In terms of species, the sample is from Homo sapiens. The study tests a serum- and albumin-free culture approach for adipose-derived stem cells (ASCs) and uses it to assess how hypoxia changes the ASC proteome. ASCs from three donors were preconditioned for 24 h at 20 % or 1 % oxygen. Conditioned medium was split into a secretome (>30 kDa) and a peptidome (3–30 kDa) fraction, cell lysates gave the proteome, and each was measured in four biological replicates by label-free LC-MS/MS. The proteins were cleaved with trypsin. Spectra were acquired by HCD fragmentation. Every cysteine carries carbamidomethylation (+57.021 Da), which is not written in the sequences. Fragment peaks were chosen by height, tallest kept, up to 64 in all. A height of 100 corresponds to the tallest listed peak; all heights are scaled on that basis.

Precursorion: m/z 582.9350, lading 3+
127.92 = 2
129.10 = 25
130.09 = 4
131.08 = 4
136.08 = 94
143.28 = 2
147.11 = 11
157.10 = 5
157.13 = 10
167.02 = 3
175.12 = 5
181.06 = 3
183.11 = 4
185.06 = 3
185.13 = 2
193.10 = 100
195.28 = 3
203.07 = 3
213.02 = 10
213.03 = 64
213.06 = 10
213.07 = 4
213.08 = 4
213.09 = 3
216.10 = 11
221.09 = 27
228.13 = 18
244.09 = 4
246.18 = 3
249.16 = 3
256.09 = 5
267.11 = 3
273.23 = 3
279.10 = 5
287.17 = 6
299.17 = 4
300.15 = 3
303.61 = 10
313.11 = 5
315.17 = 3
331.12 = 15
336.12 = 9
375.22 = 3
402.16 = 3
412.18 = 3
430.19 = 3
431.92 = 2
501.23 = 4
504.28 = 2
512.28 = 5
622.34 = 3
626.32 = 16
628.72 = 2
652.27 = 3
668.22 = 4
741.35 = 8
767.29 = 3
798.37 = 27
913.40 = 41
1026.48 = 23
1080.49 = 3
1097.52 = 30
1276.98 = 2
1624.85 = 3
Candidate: GYDSAGVAIDGN[Deamidated]NHEVK [95%]
Modifications: deamidation on N12 | Elemental formula: C73H111N21O29 | Precursor mass error: -1.4 ppm | Matched intensity: 73% | Measured neutral mass: 1745.783 Da
Peak labels: {"y1-H2O": 129.10, "y1-NH3": 130.09, "imm Y": 136.08, "y1": 147.11, "GV internal": 157.10, "AI-CO internal": 157.13, "DS-H2O internal": 185.06, "AI internal": 185.13, "a2": 193.10, "DS internal": 203.07, "SAG internal": 216.10, "b2": 221.09, "AGV internal": 228.13, "y2": 246.18, "HE internal": 267.11, "YD internal": 279.10, "AGVA internal": 299.17, "AID internal": 300.15, "SAGV internal": 315.17, "DSAG internal": 331.12, "b3": 336.12, "y3": 375.22, "y4": 512.28, "y5": 626.32, "y6": 741.35, "y7": 798.37, "y8": 913.40, "y9": 1026.48, "y10-NH3": 1080.49, "y10": 1097.52}